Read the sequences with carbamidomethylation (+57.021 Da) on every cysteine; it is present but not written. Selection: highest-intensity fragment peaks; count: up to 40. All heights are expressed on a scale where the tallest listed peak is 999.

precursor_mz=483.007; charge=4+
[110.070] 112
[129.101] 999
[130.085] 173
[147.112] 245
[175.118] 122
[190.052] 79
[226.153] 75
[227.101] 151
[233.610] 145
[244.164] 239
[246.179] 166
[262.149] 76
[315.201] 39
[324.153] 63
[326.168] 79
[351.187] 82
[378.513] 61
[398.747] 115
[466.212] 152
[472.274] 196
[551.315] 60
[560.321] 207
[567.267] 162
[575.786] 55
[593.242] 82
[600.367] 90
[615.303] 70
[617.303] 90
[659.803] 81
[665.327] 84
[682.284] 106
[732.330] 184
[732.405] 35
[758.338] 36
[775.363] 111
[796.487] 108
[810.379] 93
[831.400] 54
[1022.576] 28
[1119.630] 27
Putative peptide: GRHN[+0.9840]SEKPPEPVKPEVK, 99%
Monoisotopic mass: 1928.0116 Da
Matched intensity: 74%
Cleavages seen: 10 of 16
From protein: Cysteine and histidine-rich domain-containing protein 1 (CHORDC1, Q9UHD1)
Location: 62-78
Observed mass: 1927.999 Da
Residues whose order the peaks leave open: G1-H3, S5-E6, P9-E10, P11-V12, P14-E15
Annotated peaks:
- y1, 147.112
- y2, 246.179
- y4, 472.274
- y5, 600.367
- y7, 796.487
- y7²⁺, 398.747
- y9, 1022.576
- y10, 1119.630
- y10²⁺, 560.321
- y13²⁺, 732.405
- b3, 351.187
- b4, 466.212
- b4²⁺, 233.610
- b6, 682.284
- b7, 810.379
- b10²⁺, 567.267
- b10³⁺, 378.513
- b12²⁺, 665.327
- y1-H2O, 129.101
- y1-NH3, 130.085
- y10-H2O²⁺, 551.315
- internal KP, 226.153
- internal PE, 227.101
- internal PPE, 324.153
- internal EPV, 326.168
- immonium H, 110.070

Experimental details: The sample was obtained from Homo sapiens. Proteolysis: trypsin. Fragmentation type: HCD.